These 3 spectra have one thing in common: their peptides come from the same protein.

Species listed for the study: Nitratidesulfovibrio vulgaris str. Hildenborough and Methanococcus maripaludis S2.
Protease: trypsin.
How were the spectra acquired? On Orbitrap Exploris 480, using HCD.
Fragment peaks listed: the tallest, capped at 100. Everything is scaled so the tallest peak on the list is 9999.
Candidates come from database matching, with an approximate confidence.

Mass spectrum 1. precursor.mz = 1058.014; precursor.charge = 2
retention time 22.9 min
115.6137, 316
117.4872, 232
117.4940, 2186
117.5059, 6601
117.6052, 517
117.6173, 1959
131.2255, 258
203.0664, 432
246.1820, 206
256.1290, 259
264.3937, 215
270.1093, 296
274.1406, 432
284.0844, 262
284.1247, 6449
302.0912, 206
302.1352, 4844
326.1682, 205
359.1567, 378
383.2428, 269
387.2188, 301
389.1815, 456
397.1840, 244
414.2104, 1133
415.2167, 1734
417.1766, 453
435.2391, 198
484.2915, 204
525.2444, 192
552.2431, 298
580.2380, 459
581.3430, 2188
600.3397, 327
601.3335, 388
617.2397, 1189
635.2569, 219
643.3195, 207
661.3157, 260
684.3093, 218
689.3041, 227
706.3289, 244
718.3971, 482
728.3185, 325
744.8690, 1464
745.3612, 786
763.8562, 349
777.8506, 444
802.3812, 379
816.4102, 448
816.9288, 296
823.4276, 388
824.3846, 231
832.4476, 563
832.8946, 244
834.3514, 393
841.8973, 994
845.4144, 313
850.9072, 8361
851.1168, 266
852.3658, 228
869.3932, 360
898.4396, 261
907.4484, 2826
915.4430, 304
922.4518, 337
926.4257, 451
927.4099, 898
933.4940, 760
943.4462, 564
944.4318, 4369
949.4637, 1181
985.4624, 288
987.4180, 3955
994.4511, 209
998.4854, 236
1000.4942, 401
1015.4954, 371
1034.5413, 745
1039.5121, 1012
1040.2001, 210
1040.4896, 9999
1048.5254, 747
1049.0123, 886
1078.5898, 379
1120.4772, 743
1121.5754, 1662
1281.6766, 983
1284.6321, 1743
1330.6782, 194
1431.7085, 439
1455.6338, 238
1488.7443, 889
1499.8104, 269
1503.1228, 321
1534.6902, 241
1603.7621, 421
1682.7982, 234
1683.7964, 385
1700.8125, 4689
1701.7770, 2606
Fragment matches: 246.1820 [y2+ +VK]; 383.2428 [y3+ +H]; 484.2915 [y4+ +T]; 581.3430 [y5+ +P]; 718.3971 [y6+ +H]; 832.4476 [y7+ +N]; 933.4940 [y8+ +T]; 1034.5413 [y9+ +T]; 1121.5754 [y10+ +S]; 1284.6321 [y11+ +Y]; 1431.7085 [y12+ +F]; 1488.7443 [y13+ +G]; 744.8690 [y13++]; 1603.7621 [y14+ +D]; 802.3812 [y14++]; 1700.8125 [y15+ +P]; 850.9072 [y15++]; 907.4484 [y16++ +L]; 1000.4942 [y18++ +SV]; 203.0664 [b2+ +DS]; 302.1352 [b3+ +V]; 415.2167 [b4+ +L]; 994.4511 [b9+]; 1534.6902 [b14+]; 1682.7982 [y15-H2O+]; 1683.7964 [y15-NH3+]; 841.8973 [y15-H2O++]; 898.4396 [y16-H2O++]; 284.1247 [b3-H2O+]; 926.4257 [b17-H2O++]; 274.1406 [a3+]; 1049.0123 [p-H2O++]; 270.1093 [internal-PDG]; 417.1766 [internal-PDGF]; 435.2391 [internal-PTHV]; 580.2380 [internal-PDGFY]
First choice: DSVLPDGFYSTTNHPTHVK
ID confidence: very high

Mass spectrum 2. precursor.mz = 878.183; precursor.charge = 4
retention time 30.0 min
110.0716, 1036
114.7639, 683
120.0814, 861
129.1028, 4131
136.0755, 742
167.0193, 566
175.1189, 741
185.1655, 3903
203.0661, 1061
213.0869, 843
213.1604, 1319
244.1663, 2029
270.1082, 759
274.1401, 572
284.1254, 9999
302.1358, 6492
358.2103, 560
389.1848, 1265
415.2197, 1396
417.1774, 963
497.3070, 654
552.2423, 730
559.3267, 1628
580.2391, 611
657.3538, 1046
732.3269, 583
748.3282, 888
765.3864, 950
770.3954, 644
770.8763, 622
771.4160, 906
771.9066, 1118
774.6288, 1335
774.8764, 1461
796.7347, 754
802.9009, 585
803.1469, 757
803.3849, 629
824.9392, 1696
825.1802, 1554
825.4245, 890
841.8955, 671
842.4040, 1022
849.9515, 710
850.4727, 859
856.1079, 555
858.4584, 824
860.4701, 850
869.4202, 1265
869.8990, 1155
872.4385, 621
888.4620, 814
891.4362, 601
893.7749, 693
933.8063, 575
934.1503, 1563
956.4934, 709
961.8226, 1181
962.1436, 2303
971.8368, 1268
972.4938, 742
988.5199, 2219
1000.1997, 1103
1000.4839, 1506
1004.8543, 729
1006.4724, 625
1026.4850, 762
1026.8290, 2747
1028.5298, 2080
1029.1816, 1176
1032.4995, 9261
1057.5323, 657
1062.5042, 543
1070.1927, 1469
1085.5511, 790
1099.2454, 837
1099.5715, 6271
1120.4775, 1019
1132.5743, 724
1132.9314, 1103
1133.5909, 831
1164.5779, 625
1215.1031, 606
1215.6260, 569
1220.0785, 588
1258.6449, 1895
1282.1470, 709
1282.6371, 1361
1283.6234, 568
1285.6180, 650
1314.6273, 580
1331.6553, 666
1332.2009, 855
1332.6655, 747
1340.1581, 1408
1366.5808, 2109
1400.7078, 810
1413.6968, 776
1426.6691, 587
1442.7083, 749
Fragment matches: 244.1663 [y2+ +PK]; 358.2103 [y3+ +N]; 657.3538 [y6+ +EVA]; 1085.5511 [y9+ +EWI]; 1314.6273 [y11+ +ND]; 1413.6968 [y12+ +V]; 771.4160 [y13++ +K]; 988.5199 [y17++]; 1164.5779 [y20++ +TNH]; 1215.1031 [y21++ +T]; 1258.6449 [y22++ +S]; 1340.1581 [y23++ +Y]; 893.7749 [y23+++]; 961.8226 [y25+++ +GF]; 1032.4995 [y27+++ +PD]; 1070.1927 [y28+++ +L]; 802.9009 [y28++++]; 203.0661 [b2+ +DS]; 302.1358 [b3+ +V]; 415.2197 [b4+ +L]; 129.1028 [y1-H2O+]; 1331.6553 [y23-NH3++]; 284.1254 [b3-H2O+]; 274.1401 [a3+]; 270.1082 [internal-PDG]; 417.1774 [internal-PDGF]; 580.2391 [internal-PDGFY]; 110.0716 [imm H]; 120.0814 [imm F]; 136.0755 [imm Y]; 803.1469 [y28++++ isotope]
First choice: DSVLPDGFYSTTNHPTHVKVNDEWIEVANPK
ID confidence: very high

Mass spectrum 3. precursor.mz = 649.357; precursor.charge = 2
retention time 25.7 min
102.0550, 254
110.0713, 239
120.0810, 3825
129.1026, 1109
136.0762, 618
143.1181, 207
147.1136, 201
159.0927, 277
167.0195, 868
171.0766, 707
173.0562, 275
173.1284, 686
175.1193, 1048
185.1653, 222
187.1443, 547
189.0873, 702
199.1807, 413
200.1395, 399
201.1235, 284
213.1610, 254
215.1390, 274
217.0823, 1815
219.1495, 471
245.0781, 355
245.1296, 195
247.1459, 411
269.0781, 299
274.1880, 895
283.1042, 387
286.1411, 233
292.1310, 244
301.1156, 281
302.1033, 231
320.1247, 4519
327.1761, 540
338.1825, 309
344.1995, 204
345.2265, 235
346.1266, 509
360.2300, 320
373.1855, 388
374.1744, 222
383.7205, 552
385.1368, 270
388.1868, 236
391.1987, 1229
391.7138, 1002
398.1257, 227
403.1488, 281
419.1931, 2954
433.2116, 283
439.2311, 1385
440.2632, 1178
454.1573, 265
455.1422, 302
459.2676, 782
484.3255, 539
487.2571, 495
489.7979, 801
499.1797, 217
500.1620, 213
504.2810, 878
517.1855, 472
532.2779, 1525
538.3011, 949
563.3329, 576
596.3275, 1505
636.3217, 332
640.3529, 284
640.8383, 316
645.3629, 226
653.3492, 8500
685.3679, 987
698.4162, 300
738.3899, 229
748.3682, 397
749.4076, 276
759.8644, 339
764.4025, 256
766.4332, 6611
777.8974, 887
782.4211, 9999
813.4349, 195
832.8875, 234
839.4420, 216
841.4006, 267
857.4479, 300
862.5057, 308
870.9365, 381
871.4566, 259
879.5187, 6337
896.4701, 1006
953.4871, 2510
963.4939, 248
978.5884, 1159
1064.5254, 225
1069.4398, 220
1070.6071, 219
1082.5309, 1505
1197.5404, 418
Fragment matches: 175.1193 [y1+ +R]; 345.2265 [y3+ +GI]; 459.2676 [y4+ +N]; 596.3275 [y5+ +H]; 653.3492 [y6+ +G]; 327.1761 [y6++]; 766.4332 [y7+ +I]; 383.7205 [y7++]; 879.5187 [y8+ +L]; 440.2632 [y8++]; 978.5884 [y9+ +V]; 489.7979 [y9++]; 563.3329 [y10++ +F]; 173.0562 [b2+ +GD]; 320.1247 [b3+ +F]; 419.1931 [b4+ +V]; 532.2779 [b5+ +L]; 645.3629 [b6+ +I]; 839.4420 [b8+ +GH]; 953.4871 [b9+ +N]; 636.3217 [y6-NH3+]; 749.4076 [y7-NH3+]; 292.1310 [a3+]; 391.1987 [a4+]; 504.2810 [a5+]; 640.3529 [p-H2O++]; 640.8383 [p-NH3++]; 185.1653 [internal-VL-CO]; 213.1610 [internal-VL]; 219.1495 [internal-FV-CO]; 247.1459 [internal-FV]; 360.2300 [internal-FVL]; 110.0713 [imm H]; 120.0810 [imm F]
First choice: GDFVLIGHNGIR
ID confidence: very high
Likely co-fragmented peptide: TDEGNPFVTYR/2 at m/z 649.81, with 217.0823 [b2+]; 338.1825 [y2+]; 346.1266 [b3+]; 403.1488 [b4+]; 439.2311 [y3+]; 538.3011 [y4+]; 685.3679 [y5+]; 782.4211 [y6+]; 896.4701 [y7+]; 1082.5309 [y9+]

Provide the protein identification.
Ornithine cyclodeaminase (MMP1218, Q6LXX7, Methanococcus maripaludis).

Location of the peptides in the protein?
DSVLPDGFYSTTNHPTHVK (89-107), DSVLPDGFYSTTNHPTHVKVNDEWIEVANPK (89-119), GDFVLIGHNGIR (144-155).

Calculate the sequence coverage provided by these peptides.
43 out of 415 residues (10%).